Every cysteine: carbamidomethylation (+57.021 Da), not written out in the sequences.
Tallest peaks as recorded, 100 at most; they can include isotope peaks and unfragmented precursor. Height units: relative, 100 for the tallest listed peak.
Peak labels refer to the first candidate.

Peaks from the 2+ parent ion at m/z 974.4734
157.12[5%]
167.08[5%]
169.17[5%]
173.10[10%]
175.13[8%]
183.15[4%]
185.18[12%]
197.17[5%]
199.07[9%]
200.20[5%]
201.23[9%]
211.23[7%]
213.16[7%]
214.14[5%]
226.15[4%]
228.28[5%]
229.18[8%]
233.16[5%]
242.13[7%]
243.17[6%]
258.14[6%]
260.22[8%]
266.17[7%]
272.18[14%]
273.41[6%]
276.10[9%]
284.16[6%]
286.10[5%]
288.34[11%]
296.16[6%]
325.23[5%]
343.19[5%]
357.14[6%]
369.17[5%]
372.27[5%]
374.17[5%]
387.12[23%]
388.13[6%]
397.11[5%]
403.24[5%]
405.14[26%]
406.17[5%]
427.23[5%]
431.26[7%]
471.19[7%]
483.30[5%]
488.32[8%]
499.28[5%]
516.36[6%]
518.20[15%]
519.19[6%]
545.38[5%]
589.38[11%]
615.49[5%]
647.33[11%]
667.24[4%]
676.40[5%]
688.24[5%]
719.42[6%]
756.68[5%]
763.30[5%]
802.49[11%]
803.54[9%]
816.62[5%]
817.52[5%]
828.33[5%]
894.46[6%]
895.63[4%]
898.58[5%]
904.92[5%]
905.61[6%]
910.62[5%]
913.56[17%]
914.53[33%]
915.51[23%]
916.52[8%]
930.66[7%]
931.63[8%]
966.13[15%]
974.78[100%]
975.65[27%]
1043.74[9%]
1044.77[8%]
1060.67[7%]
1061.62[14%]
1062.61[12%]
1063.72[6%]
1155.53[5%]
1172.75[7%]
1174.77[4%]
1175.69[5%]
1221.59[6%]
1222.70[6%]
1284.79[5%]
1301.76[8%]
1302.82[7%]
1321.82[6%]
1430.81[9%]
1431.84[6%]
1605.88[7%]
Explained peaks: 260.22 y2 +LK, 374.17 y3 +N, 488.32 y4 +N, 589.38 y5 +T, 802.49 y7 +NV, 930.66 y8 +K, 1043.74 y9 +L, 1172.75 y10 +E, 1301.76 y11 +E, 1430.81 y12 +E, 276.10 b2 +(fo)-CS, 405.14 b3 +E, 518.20 b4 +L, 647.33 b5 +E, 913.56 y8-17, 258.14 b2-18, 387.12 b3-18, 388.13 b3-18 isotope, 406.17 b3 isotope, 519.19 b4 isotope, 1302.82 y11 isotope, 1431.84 y12 isotope
Sequence: (fo)-CSELEEELKNVTNNLK - highly likely, 85% or something else - less likely, 15%
Chemical formula: C80H134N22O32S
Calculated mass: 1946.9255 Da
Mass error: +3.5 ppm
Intensity explained: 25%
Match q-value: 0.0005
From protein: Tropomyosin alpha-3 chain (TPM3, P06753)
Measured neutral mass: 1946.932 Da
Order taken from the database: C1-S2, N10-V11, L15-K16

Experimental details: Species of origin: Homo sapiens. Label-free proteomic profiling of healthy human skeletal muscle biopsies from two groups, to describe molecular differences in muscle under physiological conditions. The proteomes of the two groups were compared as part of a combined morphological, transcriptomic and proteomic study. Experimental condition: material: skeletal muscle biopsy; clinical group: healthy (no neuromuscular disorder); extract: whole tissue protein lysate, tryptic digest. The digestion used trypsin. Acquisition: HCD on Orbitrap Fusion Lumos. Expect fragment mass errors of up to 0.5 m/z.